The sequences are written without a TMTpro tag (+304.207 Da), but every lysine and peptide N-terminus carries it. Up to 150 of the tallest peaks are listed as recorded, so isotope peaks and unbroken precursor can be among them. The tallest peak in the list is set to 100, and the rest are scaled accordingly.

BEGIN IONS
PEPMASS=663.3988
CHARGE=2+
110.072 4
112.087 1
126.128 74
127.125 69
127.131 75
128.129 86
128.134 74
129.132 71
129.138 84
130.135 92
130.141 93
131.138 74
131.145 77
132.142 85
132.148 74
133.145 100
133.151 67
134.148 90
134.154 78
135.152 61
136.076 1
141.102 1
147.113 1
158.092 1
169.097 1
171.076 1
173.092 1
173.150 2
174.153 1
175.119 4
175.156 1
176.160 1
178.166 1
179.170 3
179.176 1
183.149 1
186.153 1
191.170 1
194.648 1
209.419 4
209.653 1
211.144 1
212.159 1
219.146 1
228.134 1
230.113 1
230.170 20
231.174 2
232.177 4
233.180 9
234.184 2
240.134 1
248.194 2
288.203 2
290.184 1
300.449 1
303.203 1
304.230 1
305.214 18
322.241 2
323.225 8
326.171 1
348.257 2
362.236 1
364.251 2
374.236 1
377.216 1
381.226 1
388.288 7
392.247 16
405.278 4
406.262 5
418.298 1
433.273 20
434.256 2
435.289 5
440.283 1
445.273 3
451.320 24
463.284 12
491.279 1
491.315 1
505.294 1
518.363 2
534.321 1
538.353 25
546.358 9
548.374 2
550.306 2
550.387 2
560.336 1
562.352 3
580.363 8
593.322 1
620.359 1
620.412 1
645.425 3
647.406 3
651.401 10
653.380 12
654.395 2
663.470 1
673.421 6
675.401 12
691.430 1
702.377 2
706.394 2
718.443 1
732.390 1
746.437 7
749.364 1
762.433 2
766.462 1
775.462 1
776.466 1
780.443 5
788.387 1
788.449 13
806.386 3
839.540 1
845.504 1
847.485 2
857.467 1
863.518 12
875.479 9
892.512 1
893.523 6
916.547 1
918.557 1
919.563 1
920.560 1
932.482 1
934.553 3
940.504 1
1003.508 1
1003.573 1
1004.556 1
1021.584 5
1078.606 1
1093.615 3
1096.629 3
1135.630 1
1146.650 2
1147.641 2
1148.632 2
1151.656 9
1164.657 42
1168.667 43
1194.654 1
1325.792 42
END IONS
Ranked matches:
- SAPLDSK, 0.99
Modifications: only the fixed ones | Molecular formula: C46[13C]14H102N10[15N]4O18 | Calculated monoisotopic mass: 1324.7848 Da | Mass error: -1.3 ppm | Backbone bonds with an ion: 6 of 6 | Source protein: Titin (TTN, Q8WZ42) | Order not fixed by the main ion series: none
Explained peaks: reporter ion at 126.128 | reporter ion at 127.125 | reporter ion at 127.131 | reporter ion at 128.129 | reporter ion at 128.134 | reporter ion at 129.132 | reporter ion at 129.138 | reporter ion at 130.135 | reporter ion at 130.141 | reporter ion at 131.138 | reporter ion at 131.145 | reporter ion at 132.142 | reporter ion at 132.148 | reporter ion at 133.145 | reporter ion at 133.151 | reporter ion at 134.148 | reporter ion at 134.154 | reporter ion at 135.152 | intact tag at 305.214 | int PLD at 326.171 | a1 at 364.251 | b1 at 392.247 | a2 at 435.289 | b2-H2O at 445.273 | y1 at 451.320 | b2 at 463.284 | y2 at 538.353 | b3 at 560.336 | a4 at 645.425 | y3 at 653.380 | precursor-H2O++ at 654.395 | b4 at 673.421 | y4 at 766.462 | b5 at 788.449 | y5-H2O at 845.504 | a6 at 847.485 | b6-H2O at 857.467 | y5 at 863.518 | b6 at 875.479 | y6-H2O at 916.547 | y6 at 934.553 | precursor at 1325.792

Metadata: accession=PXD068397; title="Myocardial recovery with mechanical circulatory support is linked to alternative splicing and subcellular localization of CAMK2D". The sample was taken from Homo sapiens. Heart tissue reduced/alkylated (TCEP, chloroacetamide), SP3 Lys-C/trypsin digestion, TiO2 then Fe-NTA phosphopeptide enrichment, TMTpro labelling, high-pH reversed-phase fractionation into 12 fractions, nanoLC C18 on Q Exactive HF-X, DDA top15 HCD. Cleavage enzyme: trypsin. Mass spectrometer: Q Exactive HF-X. Peaks come from MaxQuant's processed lists, in which most multiply charged fragments are given as 1+.